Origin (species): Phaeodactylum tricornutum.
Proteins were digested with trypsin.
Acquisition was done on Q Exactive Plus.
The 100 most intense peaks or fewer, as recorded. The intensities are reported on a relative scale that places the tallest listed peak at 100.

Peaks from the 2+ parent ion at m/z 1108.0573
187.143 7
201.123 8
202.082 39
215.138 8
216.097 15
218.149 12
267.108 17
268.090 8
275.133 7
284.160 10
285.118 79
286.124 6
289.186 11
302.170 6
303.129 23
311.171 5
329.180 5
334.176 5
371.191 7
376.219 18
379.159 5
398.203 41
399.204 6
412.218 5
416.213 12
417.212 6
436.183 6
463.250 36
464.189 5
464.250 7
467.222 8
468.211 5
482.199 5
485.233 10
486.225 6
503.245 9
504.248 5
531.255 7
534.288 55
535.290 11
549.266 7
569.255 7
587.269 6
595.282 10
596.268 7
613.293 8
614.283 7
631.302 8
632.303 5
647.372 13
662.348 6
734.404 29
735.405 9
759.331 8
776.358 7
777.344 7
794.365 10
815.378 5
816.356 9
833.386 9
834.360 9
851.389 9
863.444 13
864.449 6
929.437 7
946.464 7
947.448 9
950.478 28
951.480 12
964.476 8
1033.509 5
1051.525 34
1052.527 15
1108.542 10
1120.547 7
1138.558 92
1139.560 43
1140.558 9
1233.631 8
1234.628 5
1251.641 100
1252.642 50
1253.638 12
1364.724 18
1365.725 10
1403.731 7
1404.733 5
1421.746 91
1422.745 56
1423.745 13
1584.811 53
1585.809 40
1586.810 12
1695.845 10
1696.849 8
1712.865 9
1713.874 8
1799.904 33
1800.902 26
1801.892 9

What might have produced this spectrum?
- NSTLSQYGILSTSESIASSAAK, probability 0.99

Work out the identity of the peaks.
187.14 [internal TL-CO], 201.12 [y2-NH3], 202.08 [b2], 215.14 [internal TL], 216.10 [internal SQ], 218.15 [y2], 275.13 [a3], 284.16 [internal STL-H2O], 285.12 [b3-H2O], 286.12 [b3-H2O isotope], 289.19 [y3], 302.17 [internal STL], 303.13 [b3], 311.17 [internal LSQ-H2O], 329.18 [internal LSQ], 334.18 [internal YGI], 376.22 [y4], 379.16 [internal SQY], 398.20 [b4-H2O], 399.20 [b4-H2O isotope], 416.21 [b4], 417.21 [b4 isotope], 436.18 [internal SQYG], 463.25 [y5], 464.25 [y5 isotope], 485.23 [b5-H2O], 503.25 [b5], 504.25 [b5 isotope], 534.29 [y6], 535.29 [y6 isotope], 613.29 [b6-H2O], 614.28 [b6-NH3], 631.30 [b6], 632.30 [b6 isotope], 647.37 [y7], 734.40 [y8], 735.41 [y8 isotope], 776.36 [b7-H2O], 777.34 [b7-NH3], 794.37 [b7], 834.36 [b8-NH3], 851.39 [b8], 863.44 [y9], 864.45 [y9 isotope], 946.46 [b9-H2O], 947.45 [b9-NH3], 950.48 [y10], 951.48 [y10 isotope], 964.48 [b9], 1033.51 [y11-H2O], 1051.53 [y11], 1052.53 [y11 isotope], 1120.55 [y12-H2O], 1138.56 [y12], 1139.56 [y12 isotope], 1140.56 [y12 2nd isotope], 1233.63 [y13-H2O], 1234.63 [y13-H2O isotope], 1251.64 [y13], 1252.64 [y13 isotope], 1253.64 [y13 2nd isotope], 1364.72 [y14], 1365.73 [y14 isotope], 1403.73 [y15-H2O], 1404.73 [y15-H2O isotope], 1421.75 [y15], 1422.75 [y15 isotope], 1423.75 [y15 2nd isotope], 1584.81 [y16], 1585.81 [y16 isotope], 1586.81 [y16 2nd isotope], 1695.85 [y17-NH3], 1696.85 [y17-NH3 isotope], 1712.87 [y17], 1713.87 [y17 isotope], 1799.90 [y18], 1800.90 [y18 isotope], 1801.89 [y18 2nd isotope]

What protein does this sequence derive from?
Pyruvate kinase (PK2, Q2TSW9), residues 385 to 406.

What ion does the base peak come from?
m/z 1251.641 is due to y13, that is, the last 13 residues (LSTSESIASSAAK), charge 1+.